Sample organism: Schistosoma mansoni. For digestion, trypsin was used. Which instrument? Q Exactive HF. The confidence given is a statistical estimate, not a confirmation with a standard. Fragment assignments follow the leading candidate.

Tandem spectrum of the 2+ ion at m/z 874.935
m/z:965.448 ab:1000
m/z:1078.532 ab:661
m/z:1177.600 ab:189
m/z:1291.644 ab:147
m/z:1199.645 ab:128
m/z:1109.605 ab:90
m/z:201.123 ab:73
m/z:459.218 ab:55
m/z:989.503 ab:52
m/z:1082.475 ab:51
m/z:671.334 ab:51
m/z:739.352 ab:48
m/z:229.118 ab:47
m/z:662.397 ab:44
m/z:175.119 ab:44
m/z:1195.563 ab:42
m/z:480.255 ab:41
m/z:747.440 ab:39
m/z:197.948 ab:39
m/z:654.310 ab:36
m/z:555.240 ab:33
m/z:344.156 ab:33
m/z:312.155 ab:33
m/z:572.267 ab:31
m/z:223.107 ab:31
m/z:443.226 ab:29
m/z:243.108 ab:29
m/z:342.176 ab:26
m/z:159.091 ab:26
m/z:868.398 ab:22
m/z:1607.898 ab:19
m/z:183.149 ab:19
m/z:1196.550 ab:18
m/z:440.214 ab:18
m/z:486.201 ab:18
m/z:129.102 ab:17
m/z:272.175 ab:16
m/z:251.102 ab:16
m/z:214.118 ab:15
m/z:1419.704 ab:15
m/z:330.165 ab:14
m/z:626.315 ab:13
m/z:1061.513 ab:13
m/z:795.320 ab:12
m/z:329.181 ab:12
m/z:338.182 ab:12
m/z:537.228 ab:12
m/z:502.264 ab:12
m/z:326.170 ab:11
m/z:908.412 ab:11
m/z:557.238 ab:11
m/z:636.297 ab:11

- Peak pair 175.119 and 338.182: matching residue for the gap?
  Taking the difference yields 163.063, in agreement with tyrosine (Y), residue mass 163.063.

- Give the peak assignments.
  175.12	y1+ +R
338.18	y2+ +Y
480.26	y4+ +AA
739.35	y6+ +C[Carbamidomethyl]V
868.40	y7+ +E
965.45	y8+ +P
1078.53	y9+ +L
1177.60	y10+ +V
1291.64	y11+ +N
1419.70	y12+ +Q
229.12	b2+ +DL
330.17	b3+ +T
572.27	b5+ +QN
671.33	b6+ +V
1061.51	y9-NH3+
312.16	b3-H2O+
440.21	b4-H2O+
555.24	b5-NH3+
654.31	b6-NH3+
201.12	a2+
214.12	internal NV
243.11	internal QN
342.18	internal QNV
344.16	internal TQN
443.23	internal TQNV
486.20	internal PEC[Carbamidomethyl]V
557.24	internal PEC[Carbamidomethyl]VA

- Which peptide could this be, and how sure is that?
  DLTQNVLPEC[Carbamidomethyl]VAAYR
Probability correct: 99%

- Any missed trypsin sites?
  No missed cleavages.

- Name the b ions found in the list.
  b2, b3, b5 and b6.

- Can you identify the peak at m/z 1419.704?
  mz=1419.704; ion=y12+; description=the last 12 residues (QNVLPECVAAYR), charge 1+

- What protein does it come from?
  Vacuolar ATP synthase subunit e, putative (G4M0F7), residues 142 to 156 (not unique: other genes encoding it, 1).